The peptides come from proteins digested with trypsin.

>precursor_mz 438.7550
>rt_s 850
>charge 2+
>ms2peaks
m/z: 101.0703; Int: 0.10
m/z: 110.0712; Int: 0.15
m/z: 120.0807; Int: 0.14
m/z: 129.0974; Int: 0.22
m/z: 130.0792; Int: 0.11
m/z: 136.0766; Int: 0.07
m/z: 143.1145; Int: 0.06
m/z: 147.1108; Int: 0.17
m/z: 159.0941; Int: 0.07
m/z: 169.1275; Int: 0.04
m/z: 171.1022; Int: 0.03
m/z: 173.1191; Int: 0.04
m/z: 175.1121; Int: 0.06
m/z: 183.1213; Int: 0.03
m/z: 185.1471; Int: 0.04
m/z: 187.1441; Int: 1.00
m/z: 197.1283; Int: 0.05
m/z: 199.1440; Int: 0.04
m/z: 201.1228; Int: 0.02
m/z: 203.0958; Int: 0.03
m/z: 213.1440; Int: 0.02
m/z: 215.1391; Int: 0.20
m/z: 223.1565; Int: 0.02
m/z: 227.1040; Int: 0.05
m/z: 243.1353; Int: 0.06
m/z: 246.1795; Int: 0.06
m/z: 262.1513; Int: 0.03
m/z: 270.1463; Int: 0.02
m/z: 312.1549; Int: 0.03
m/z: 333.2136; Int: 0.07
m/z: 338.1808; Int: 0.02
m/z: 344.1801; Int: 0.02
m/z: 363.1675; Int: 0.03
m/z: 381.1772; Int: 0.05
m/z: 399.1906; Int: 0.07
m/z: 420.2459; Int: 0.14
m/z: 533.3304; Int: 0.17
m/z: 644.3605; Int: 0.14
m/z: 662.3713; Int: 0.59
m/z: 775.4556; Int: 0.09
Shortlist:
  TLELSSVK | secure
Modified residues: none; Formula: C38H69N9O14; Calculated mass: 875.4964 Da; Precursor mass error: -1.1 ppm; Share of listed intensity explained: 63%; Precursor neutral mass: 875.495 Da; Order not shown by the fragments: none
Peak annotations: 147.1108 is y1+ | 246.1795 is y2+ | 333.2136 is y3+ | 420.2459 is y4+ | 533.3304 is y5+ | 662.3713 is y6+ | 775.4556 is y7+ | 215.1391 is b2+ | 344.1801 is b3+ | 644.3605 is y6-H2O+ | 197.1283 is b2-H2O+ | 187.1441 is a2+ | 201.1228 is internal LS | 243.1353 is internal LE